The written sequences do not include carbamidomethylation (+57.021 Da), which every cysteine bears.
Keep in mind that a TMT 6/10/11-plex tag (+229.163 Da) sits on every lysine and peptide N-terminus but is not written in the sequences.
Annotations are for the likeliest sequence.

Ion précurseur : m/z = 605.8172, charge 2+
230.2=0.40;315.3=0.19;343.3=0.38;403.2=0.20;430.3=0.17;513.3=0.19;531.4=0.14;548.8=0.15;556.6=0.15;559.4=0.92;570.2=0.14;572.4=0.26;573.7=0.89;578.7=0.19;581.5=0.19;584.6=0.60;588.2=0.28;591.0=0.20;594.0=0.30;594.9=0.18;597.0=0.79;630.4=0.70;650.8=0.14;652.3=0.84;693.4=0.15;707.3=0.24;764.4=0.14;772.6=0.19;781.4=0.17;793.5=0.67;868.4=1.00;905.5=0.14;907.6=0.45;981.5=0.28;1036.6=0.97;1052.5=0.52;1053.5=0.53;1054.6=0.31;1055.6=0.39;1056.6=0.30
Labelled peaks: 652.3 (y5), 781.4 (y6), 868.4 (y7), 343.3 (b1), 430.3 (b2), 559.4 (b3), 630.4 (b4), 793.5 (b5), 907.6 (b6), 1036.6 (b7), 764.4 (y6-NH3), 315.3 (a1), 531.4 (a3), 597.0 (precursor-H2O++)
Rank 1: LSEAYNER
Match probability: 99%
Calculated monoisotopic mass: 1209.6193 Da | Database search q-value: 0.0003 | Neutral mass: 1209.620 Da | Order not shown by the fragments: none

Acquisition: This one is from Homo sapiens. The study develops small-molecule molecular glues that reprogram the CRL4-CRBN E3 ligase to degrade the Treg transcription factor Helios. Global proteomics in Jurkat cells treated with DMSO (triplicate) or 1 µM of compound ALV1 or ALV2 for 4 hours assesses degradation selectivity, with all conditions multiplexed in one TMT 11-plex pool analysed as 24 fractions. Conditions of this sample: run type: fraction series; strain: Jurkat; material: cells; health: T-cell acute lymphoblastic leukemia cell line; time: 4 hours; tmt channels: vehicle (DMSO) x3, ALV1 1 µM, ALV2 1 µM; fraction: 24. enzyme=trypsin. Measured on Orbitrap Fusion Lumos (CID). Fragment masses are of low resolution, good to about 0.5 m/z.